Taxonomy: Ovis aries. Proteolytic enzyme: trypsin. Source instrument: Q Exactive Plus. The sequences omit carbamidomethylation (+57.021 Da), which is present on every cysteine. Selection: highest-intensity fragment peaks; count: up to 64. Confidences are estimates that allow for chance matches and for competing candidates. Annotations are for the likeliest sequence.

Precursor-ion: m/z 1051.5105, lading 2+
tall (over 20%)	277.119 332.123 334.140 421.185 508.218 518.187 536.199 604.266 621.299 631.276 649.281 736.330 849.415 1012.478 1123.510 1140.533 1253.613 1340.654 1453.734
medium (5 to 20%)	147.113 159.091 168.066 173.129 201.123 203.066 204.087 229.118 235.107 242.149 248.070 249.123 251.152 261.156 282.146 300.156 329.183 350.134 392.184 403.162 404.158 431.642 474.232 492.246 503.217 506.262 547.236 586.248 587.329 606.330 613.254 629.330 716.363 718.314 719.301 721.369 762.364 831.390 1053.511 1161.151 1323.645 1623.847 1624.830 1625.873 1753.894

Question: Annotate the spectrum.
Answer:
y1	147.113
int. LS-28	173.129
int. LS	201.123
b2	203.066
int. LD	229.118
int. SF	235.107
int. LQ	242.149
int. SC	248.070
int. FE-28	249.123
y2	261.156
int. FE	277.119
int. EGL-18	282.146
int. EGL	300.156
int. SLQ	329.183
b3-18	332.123
int. FEG	334.140
b3	350.134
int. YLD	392.184
y3-17	404.158
y3	421.185
int. SLQY	492.246
y4	508.218
b5-18	518.187
b5	536.199
y5	621.299
b6-18	631.276
b6	649.281
y6-18	718.314
y6-17	719.301
y6	736.330
b7	762.364
b8-18	831.390
y8	1012.478
y9-17	1123.510
y9	1140.533
b11	1253.613
y11	1340.654
y12	1453.734
y14	1623.847

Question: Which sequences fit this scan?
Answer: DSFEGLLSLQYLDLSCNK
Confidence in the match: 99%

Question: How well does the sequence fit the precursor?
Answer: The expected m/z is 1051.5092, making the error +1.3 ppm.

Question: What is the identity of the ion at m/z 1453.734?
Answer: The ion at m/z 1453.734 is y12, corresponding to the last 12 residues (LSLQYLDLSCNK), charge 1+.